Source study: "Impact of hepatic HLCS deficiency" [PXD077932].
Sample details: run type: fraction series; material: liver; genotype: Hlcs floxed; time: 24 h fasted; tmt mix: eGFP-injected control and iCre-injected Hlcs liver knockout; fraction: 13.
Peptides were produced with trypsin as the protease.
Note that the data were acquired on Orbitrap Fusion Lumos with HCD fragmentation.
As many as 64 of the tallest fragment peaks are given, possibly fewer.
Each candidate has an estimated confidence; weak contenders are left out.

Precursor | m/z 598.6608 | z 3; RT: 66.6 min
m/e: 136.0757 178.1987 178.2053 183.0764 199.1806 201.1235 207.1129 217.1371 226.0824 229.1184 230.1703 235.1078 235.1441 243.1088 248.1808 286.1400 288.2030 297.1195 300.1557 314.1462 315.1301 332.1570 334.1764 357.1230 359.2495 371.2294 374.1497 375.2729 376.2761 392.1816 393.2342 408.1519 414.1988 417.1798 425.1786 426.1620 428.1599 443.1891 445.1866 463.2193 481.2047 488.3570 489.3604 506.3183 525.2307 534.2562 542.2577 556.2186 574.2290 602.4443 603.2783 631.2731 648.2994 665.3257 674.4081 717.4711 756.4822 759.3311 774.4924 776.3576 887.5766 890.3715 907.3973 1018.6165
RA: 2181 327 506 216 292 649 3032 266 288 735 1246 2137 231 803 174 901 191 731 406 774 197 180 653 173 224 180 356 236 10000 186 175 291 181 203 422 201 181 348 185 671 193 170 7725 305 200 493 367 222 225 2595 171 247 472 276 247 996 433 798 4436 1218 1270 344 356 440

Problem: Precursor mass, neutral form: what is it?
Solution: 1792.961 Da, which is the difference m/z − 1.00728 multiplied by 3.

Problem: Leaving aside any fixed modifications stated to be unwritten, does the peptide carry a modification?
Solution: Yes, the peptide has a TMT 6/10/11-plex tag on K14.

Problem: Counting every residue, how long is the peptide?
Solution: It has 14 residues.

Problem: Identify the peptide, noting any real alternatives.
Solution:
* AYVEANQMLGDLIK(tmt) (prob. 99%)

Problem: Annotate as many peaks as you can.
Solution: 376.2761 -> y_1, 489.3604 -> y_2, 774.4924 -> y_5, 207.1129 -> a_2, 602.4443 -> y_3, 136.0757 -> immonium Y, 235.1078 -> b_2, 887.5766 -> y_6, 230.1703 -> whole tag, 776.3576 -> b_7, 717.4711 -> y_4, 286.1400 -> int. LGD, 243.1088 -> int. NQ, 759.3311 -> b_7-NH3, 314.1462 -> int. ANQ, 229.1184 -> int. VE, 297.1195 -> int. EAN-H2O, 463.2193 -> b_4, 334.1764 -> b_3, 201.1235 -> int. VE-CO, 534.2562 -> b_5, 648.2994 -> b_6, 1018.6165 -> y_7, 756.4822 -> y_5-H2O, 300.1557 -> int. VEA, 907.3973 -> b_8, 374.1497 -> int. NQM, 443.1891 -> int. EANQ, 890.3715 -> b_8-NH3, 631.2731 -> b_6-NH3, 359.2495 -> y_1-NH3, 417.1798 -> int. MLGD, 315.1301 -> int. EAN, 392.1816 -> int. YVE, 445.1866 -> int. ANQM, 414.1988 -> int. VEAN

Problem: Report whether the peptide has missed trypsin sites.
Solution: No missed sites.

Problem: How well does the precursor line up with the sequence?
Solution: Against the calculated m/z of 598.6605, the error is +0.5 ppm.